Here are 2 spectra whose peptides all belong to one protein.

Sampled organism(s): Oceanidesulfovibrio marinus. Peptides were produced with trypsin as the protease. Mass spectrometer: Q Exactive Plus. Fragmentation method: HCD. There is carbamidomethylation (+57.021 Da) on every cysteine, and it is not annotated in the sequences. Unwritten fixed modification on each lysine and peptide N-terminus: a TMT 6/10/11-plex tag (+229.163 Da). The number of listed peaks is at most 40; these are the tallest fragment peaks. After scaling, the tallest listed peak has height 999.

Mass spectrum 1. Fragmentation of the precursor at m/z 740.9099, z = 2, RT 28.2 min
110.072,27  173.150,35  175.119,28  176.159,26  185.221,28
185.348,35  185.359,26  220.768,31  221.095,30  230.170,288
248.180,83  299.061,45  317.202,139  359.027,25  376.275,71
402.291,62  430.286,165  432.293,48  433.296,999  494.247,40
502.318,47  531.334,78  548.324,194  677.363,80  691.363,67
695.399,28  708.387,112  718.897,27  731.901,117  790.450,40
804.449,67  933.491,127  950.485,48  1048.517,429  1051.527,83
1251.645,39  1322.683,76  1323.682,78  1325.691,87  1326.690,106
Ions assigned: 230.170 = whole tag, 317.202 = b1, 376.275 = y1, 402.291 = a2, 430.286 = b2, 433.296 = y2, 531.334 = b3, 548.324 = y3, 677.363 = y4, 691.363 = b4, 731.901 = parent-H2O^2, 790.450 = y5, 804.449 = b5, 933.491 = b6, 950.485 = y6, 1048.517 = b7, 1051.527 = y7
Matches:
* SITCLEN(deam)GK (0.99)

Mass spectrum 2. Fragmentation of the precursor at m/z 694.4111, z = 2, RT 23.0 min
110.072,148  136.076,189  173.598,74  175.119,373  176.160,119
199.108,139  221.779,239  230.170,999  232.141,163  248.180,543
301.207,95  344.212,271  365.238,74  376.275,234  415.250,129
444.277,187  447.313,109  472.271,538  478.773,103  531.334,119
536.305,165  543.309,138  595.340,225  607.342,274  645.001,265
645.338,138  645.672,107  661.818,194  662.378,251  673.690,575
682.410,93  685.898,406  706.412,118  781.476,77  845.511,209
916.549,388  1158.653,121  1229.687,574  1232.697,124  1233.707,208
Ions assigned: 230.170 = whole tag, 344.212 = b1, 444.277 = a2, 447.313 = y2, 472.271 = b2, 607.342 = y3, 682.410 = b4, 685.898 = parent-NH3^2, 706.412 = y4, 781.476 = b5, 916.549 = y6
Matches:
* NQPLVCKA (0.99)

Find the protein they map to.
Transcriptional regulator (DQK91_08620, A0A6P1ZL39).

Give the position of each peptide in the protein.
SITCLENGK (64-72), NQPLVCKA (101-108).

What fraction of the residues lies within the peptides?
The peptides cover 17 of the 129 residues, i.e. 13%.